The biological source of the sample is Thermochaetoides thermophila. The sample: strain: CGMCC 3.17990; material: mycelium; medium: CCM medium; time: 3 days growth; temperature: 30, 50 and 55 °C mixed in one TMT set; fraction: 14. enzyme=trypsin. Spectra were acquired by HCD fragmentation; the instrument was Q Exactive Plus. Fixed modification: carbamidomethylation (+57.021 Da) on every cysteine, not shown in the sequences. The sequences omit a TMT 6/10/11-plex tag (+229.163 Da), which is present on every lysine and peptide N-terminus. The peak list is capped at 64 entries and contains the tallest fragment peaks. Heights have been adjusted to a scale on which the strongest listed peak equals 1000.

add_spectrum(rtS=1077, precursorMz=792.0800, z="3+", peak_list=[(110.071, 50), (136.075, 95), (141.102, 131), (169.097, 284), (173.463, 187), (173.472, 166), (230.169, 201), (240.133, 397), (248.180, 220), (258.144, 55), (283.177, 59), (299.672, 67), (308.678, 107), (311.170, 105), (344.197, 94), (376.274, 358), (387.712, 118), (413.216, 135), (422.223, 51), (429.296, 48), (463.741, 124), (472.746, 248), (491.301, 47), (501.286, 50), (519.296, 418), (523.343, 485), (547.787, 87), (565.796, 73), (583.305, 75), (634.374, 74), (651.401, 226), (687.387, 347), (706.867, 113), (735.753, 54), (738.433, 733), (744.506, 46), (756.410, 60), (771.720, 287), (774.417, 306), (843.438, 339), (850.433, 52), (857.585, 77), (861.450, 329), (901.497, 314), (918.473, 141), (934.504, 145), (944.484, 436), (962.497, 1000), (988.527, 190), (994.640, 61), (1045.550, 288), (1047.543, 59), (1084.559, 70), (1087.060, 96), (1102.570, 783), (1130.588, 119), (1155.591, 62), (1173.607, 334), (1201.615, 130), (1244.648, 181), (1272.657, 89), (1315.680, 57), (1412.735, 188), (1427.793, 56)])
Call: TSTPASSTPAAAGGSYSQFK (confidence 99%)
PTMs: only the fixed ones
Chemical formula: C98[13C]8H166N24[15N]2O35
Calculated mass: 2373.2218 Da
Precursor error: -1.5 ppm
Cleavages seen: 16 of 19
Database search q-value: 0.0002
Protein match: Actin cytoskeleton-regulatory complex protein PAN1 (CTHT_0023240, G0S4R3)
Position in protein: 903-922
Organism: Chaetomium thermophilum
Peaks accounted for: b_8 at 962.497, y_8 at 1102.570, y_4 at 738.433, y_2 at 523.343, b_8-H2O at 944.484, b_3 at 519.296, int. PAA at 240.133, y_1 at 376.274, b_5 at 687.387, b_7-H2O at 843.438, y_9 at 1173.607, b_7 at 861.450, y_5 at 901.497, b_6 at 774.417, y_7 at 1045.550, int. PA at 169.097, y_3 at 651.401, cleaved tag at 230.169, y_6 at 988.527, y_12 at 1412.735, y_10 at 1244.648, a_8 at 934.504, int. PA-CO at 141.102, b_11 at 1201.615, b_10 at 1130.588, y_12²⁺ at 706.867, int. PAAA at 311.170, Y immonium at 136.075, b_12 at 1272.657, y_3-NH3 at 634.374, y_8-H2O at 1084.559, y_9-H2O at 1155.591, b_6-H2O at 756.410, y_11 at 1315.680, b_3-H2O at 501.286, a_3 at 491.301